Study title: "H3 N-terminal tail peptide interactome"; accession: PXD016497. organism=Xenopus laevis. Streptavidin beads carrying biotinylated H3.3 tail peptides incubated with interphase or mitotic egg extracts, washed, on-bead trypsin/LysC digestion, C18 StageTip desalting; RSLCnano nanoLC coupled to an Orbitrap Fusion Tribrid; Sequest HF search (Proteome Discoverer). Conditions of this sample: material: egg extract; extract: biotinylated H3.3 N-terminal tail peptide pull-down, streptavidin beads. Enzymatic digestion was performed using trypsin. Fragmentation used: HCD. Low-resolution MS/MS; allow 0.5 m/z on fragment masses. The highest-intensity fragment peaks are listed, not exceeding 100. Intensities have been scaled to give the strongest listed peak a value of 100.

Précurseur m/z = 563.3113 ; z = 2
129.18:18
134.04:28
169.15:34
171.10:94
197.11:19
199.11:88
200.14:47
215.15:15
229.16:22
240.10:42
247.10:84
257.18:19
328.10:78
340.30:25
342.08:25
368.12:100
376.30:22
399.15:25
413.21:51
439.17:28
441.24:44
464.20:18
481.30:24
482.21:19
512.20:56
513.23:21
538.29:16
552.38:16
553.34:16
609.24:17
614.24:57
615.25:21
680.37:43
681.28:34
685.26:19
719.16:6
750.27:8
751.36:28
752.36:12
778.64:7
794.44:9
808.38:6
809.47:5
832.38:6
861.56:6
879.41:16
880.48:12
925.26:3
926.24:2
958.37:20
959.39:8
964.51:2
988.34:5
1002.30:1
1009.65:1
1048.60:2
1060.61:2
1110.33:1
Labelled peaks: y1 134.04, y2 247.10, y6 614.24, y7 685.26, b2 199.11, b3 328.10, b4 441.24, b5 512.20, b6 609.24, b7 680.37, b8 751.36, b9 879.41, y2-H2O 229.16, b9-H2O 861.56, a2 171.10, a4 413.21, a10 964.51, b5 isotope 513.23, y6 isotope 615.25, b8 isotope 752.36
Best hit: VVEIAPAAQLD (99%)
Elemental formula: C50H84N12O17
Calculated monoisotopic mass: 1124.6077 Da
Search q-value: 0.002
Observed mass: 1124.608 Da
Termini: one end was not made by the enzyme
Order not fixed by the main ion series: none